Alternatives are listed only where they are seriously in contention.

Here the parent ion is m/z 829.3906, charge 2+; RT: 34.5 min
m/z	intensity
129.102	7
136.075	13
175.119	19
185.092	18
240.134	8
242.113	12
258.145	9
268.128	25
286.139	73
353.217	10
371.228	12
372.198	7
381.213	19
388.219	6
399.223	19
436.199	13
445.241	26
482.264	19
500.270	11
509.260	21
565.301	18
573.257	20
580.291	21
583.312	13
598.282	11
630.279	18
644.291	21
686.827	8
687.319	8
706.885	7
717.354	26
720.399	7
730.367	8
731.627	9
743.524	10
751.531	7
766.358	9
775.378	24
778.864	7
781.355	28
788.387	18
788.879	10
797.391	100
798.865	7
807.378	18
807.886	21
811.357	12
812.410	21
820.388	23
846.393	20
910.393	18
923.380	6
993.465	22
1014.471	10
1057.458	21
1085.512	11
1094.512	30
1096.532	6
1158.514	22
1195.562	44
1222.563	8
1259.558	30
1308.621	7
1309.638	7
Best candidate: [Delta:H(2)C(2)]-TGTITTFEHAHNM[Oxidation]R (0.80) or anything else (0.20)
Fragment annotation: 797.391 [precursor-CH4SO++], 286.139 [b(3)], 1195.562 [y(10)-CH4SO], 1259.558 [y(10)], 1094.512 [y(9)-CH4SO], 781.355 [y(6)], 717.354 [y(6)-CH4SO], 268.128 [b(3)-H2O], 820.388 [precursor-H2O++], 1158.514 [y(9)], 993.465 [y(8)-CH4SO], 644.291 [y(5)], 1057.458 [y(8)], 580.291 [y(5)-CH4SO], 509.260 [y(4)-CH4SO], 846.393 [y(7)-CH4SO], 573.257 [y(4)], 381.213 [b(4)-H2O], 399.223 [b(4)], 175.119 [y(1)], 482.264 [b(5)-H2O], 630.279 [y(10)++], 910.393 [y(7)], 185.092 [b(2)], 583.312 [b(6)-H2O], 436.199 [y(3)], 371.228 [a(4)], 1085.512 [b(10)], 500.270 [b(5)], 598.282 [y(10)-CH4SO++], 1014.471 [b(9)], 258.145 [a(3)], 1222.563 [b(11)], 730.367 [b(7)-H2O], 686.827 [y(11)++], 372.198 [y(3)-CH4SO]

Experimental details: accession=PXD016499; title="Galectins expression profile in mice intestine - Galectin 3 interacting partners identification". The sample was prepared from Mus musculus. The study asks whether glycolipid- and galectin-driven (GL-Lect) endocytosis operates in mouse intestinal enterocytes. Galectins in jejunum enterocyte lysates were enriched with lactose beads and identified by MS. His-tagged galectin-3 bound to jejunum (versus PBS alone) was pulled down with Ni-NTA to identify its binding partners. Experimental condition: strain: C57BL/6; material: jejunum enterocytes. The proteins had been digested by trypsin. Note that fragmentation was by HCD.